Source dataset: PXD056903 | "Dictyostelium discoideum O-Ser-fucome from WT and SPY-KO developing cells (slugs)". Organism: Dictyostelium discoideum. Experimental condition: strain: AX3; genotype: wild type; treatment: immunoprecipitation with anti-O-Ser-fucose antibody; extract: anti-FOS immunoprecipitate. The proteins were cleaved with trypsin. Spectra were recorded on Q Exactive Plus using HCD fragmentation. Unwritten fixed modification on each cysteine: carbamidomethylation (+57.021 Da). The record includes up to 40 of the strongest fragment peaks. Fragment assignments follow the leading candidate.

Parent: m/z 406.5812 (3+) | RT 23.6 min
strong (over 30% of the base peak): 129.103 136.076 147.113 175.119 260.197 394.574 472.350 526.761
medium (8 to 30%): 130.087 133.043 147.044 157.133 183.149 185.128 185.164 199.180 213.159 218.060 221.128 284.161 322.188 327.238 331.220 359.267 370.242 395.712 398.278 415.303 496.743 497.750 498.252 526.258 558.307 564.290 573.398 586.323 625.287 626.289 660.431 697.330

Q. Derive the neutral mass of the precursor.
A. By the relation M = (m/z − 1.00728) × 3, M is 1216.722 Da.

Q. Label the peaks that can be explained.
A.
- 147.113: y(1) +K
- 260.197: y(2) +I
- 359.267: y(3) +V
- 472.350: y(4) +L
- 573.398: y(5) +T
- 660.431: y(6) +S
- 327.238: b(3) +KVV
- 398.278: b(4) +A
- 558.307: b(5) +C
- 129.103: y(1)-H2O
- 130.087: y(1)-NH3
- 133.043: C(cam) immonium

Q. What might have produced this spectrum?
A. KVVACSTLVIK
Estimated probability: 99%

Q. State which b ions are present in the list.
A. b3, b4 and b5.